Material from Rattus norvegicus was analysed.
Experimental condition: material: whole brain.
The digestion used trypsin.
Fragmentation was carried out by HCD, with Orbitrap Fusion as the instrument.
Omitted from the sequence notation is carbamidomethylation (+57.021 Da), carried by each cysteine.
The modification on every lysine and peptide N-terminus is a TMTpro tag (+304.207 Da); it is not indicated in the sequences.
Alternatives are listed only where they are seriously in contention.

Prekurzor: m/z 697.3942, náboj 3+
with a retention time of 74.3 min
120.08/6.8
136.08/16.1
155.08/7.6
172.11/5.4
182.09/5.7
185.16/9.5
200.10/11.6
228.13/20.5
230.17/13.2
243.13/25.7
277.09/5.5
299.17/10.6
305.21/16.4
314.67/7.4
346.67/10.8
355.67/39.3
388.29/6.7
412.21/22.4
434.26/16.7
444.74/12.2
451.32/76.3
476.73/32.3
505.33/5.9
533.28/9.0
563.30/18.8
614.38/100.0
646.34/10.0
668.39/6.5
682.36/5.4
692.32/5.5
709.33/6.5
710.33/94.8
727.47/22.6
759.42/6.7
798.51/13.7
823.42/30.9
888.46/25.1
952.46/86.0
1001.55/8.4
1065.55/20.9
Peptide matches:
1. EEM[Oxidation]LEIVQAIYK: high, 99%
Modifications: oxidation on M3; Calculated monoisotopic mass: 2089.1626 Da; Precursor mass error: -0.9 ppm; Explained intensity: 76%; Bond coverage: 10 of 11; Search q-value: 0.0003; Protein match: Neuron-specific calcium-binding protein hippocalcin (Hpca, P84076); Protein positions: 119-130; Order not fixed by the main ion series: V7-Q8
Ions assigned:
120.08/6.8 [?]
136.08/16.1 [Imm-Y]
155.08/7.6 [?]
172.11/5.4 [internal-QA-CO]
182.09/5.7 [?]
185.16/9.5 [?]
200.10/11.6 [internal-QA]
228.13/20.5 [internal-VQ]
230.17/13.2 [?]
243.13/25.7 [internal-LE]
277.09/5.5 [internal-EM[Oxidation]]
299.17/10.6 [internal-VQA]
305.21/16.4 [tag ion]
314.67/7.4 [?]
346.67/10.8 [?]
355.67/39.3 [?]
388.29/6.7 [?]
412.21/22.4 [?]
434.26/16.7 [b1]
444.74/12.2 [?]
451.32/76.3 [y1]
476.73/32.3 [?]
505.33/5.9 [?]
533.28/9.0 [?]
563.30/18.8 [b2]
614.38/100.0 [y2]
646.34/10.0 [b3-CH4SO]
668.39/6.5 [?]
682.36/5.4 [?]
692.32/5.5 [b3-H2O]
709.33/6.5 [?]
710.33/94.8 [b3]
727.47/22.6 [y3]
759.42/6.7 [b4-CH4SO]
798.51/13.7 [y4]
823.42/30.9 [b4]
888.46/25.1 [b5-CH4SO]
952.46/86.0 [b5]
1001.55/8.4 [b6-CH4SO]
1065.55/20.9 [b6]